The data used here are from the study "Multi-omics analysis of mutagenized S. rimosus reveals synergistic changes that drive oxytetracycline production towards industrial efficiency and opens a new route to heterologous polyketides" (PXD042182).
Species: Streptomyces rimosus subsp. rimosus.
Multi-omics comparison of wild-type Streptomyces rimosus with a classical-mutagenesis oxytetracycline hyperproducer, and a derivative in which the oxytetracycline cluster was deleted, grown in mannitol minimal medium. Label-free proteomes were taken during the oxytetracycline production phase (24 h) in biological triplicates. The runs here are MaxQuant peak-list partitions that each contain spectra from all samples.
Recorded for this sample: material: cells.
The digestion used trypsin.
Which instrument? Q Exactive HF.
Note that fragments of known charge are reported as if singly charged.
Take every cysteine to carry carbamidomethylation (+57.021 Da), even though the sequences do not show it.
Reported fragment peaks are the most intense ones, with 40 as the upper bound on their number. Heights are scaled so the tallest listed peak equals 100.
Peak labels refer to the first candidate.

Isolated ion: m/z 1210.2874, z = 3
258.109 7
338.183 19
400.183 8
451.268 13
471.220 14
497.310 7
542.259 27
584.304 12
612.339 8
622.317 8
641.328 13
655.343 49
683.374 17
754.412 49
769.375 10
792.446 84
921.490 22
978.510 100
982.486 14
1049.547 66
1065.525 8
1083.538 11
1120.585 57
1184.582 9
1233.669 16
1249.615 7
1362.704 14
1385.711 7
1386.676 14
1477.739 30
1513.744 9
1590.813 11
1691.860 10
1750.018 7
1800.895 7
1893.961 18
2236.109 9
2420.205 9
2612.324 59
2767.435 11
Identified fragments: y2 338.183; y3 451.268; y6 792.446; y7 921.490; y8 978.510; y9 1049.547; y10 1120.585; y11 1233.669; y12 1362.704; y13 1477.739; y14 1590.813; y15 1691.860; y17 1893.961; y21 2236.109; b3 258.109; b5 400.183; b6 471.220; b7 542.259; b8 655.343; b9 754.412
Candidate peptides:
  AGEAAAALVPIENSVEGGVTTTLDELAAGEPLMIYR | 99%
Modified residues: none | Mass error: +1.7 ppm | Share of listed intensity explained: 71% | Bonds covered: 20 of 35 | Measured neutral mass: 3627.840 Da | Order not shown by the fragments: A1-E3, P10-V15, E16-V19, P31-M33, Y35-R36